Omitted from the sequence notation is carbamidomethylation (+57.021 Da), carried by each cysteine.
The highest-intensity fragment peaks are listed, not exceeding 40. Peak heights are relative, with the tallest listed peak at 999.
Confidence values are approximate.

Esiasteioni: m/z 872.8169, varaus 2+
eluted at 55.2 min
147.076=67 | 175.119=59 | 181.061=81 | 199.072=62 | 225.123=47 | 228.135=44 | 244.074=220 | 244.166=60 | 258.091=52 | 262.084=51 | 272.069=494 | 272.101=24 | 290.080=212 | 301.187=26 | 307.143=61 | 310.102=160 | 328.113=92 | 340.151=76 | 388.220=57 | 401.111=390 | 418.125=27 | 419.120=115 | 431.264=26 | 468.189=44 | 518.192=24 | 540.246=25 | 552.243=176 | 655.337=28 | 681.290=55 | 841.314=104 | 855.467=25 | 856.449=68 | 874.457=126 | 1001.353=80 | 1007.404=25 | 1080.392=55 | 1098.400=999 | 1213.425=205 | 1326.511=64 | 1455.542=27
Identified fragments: 307.14: y2+, 552.24: y5+, 681.29: y6+, 841.31: y7+, 1001.35: y8+, 1098.40: y9+, 1213.43: y10+, 1326.51: y11+, 1455.54: y12+, 290.08: b2+, 419.12: b3+, 1080.39: y9-H2O+, 272.07: b2-H2O+, 401.11: b3-H2O+, 262.08: a2+, 258.09: int. PC, 518.19: int. CELD
Rank 1: ECELDPCCEGSTCK (prob. 99%)
Chemical formula: C65H105N19O29S4 | Calculated mass: 1743.6208 Da | Error: -0.9 ppm | Matched intensity: 68% | Bonds covered: 9 of 13 | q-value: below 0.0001 | From protein: Disintegrin and metalloproteinase domain-containing protein 9 (ADAM9, Q13443) | Residues: 435-448 | Residues whose order the peaks leave open: E1-C2, G10-T12, C13-K14

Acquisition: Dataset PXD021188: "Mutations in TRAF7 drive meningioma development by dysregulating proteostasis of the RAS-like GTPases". The sample was sourced from Homo sapiens. Conditions of this sample: material: primary meningeal cells; extract: tryptic digest, total proteome. Digestion: trypsin. Note that the instrument was Q Exactive HF.